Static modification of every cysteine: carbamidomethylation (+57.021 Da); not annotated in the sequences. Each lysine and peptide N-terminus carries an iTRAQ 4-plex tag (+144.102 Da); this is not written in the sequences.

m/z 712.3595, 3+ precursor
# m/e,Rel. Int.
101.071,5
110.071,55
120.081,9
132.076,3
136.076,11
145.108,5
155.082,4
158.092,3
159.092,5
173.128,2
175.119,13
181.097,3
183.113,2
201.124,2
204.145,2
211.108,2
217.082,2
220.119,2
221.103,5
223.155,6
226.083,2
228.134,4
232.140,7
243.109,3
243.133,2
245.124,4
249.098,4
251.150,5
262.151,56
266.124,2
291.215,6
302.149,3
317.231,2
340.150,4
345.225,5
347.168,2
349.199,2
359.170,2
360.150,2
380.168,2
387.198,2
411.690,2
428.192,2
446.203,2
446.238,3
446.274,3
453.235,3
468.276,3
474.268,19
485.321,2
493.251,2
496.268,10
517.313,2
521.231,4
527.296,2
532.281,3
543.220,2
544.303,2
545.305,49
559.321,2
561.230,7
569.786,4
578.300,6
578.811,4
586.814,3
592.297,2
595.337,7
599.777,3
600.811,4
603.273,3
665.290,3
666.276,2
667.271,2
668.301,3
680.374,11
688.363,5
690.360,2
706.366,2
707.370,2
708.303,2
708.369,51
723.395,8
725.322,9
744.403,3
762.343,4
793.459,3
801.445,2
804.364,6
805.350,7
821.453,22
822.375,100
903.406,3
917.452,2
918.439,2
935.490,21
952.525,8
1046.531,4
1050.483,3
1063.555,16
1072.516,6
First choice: SLEAYLNQHLPGFGSDSR
Confidence: 99%
PTMs: only the fixed ones; Chemical formula: C91[13C]3H143N26[15N]O30; Calculated mass: 2134.0565 Da; Backbone bonds with an ion: 15 of 17; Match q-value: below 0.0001; Protein match: Acyl-CoA dehydrogenase family member 11 (Acad11, Q80XL6); Protein positions: 22-39; Taxon: Mus musculus
Peak identities:
y1	175.119
y2	262.151
y5	521.231
y6	668.301
y7	725.322
y8	822.375
y8++	411.690
y10	1072.516
b1	232.140
b2	345.225
b3	474.268
b4	545.305
b5	708.369
b6	821.453
b7	935.490
b8	1063.555
b9++	600.811
y1-NH3	158.092
y2-NH3	245.124
y3-H2O	359.170
y3-NH3	360.150
y4-H2O	446.203
y8-H2O	804.364
y8-NH3	805.350
y9-H2O	917.452
y9-NH3	918.439
b4-H2O	527.296
b5-H2O	690.360
b8-NH3	1046.531
b9-NH3++	592.297
a1	204.145
a2	317.231
a3	446.274
a4	517.313
a5	680.374
a6	793.459
PG internal	155.082
HL-CO internal	223.155
LN internal	228.134
NQ internal	243.109
LE internal	243.133
HL internal	251.150
QH internal	266.124
PGF internal	302.149
NQH internal	380.168
LNQH internal	493.251
PGFGSD internal	561.230
immonium Q	101.071
immonium H	110.071
immonium F	120.081
immonium Y	136.076
cleaved tag	145.108

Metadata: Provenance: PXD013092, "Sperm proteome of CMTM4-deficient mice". The sample was taken from Mus musculus. Conditions of this sample: material: sperm; itraq mix: Cmtm4 knockout and wild type. Digestion: trypsin. Instrument = Q Exactive.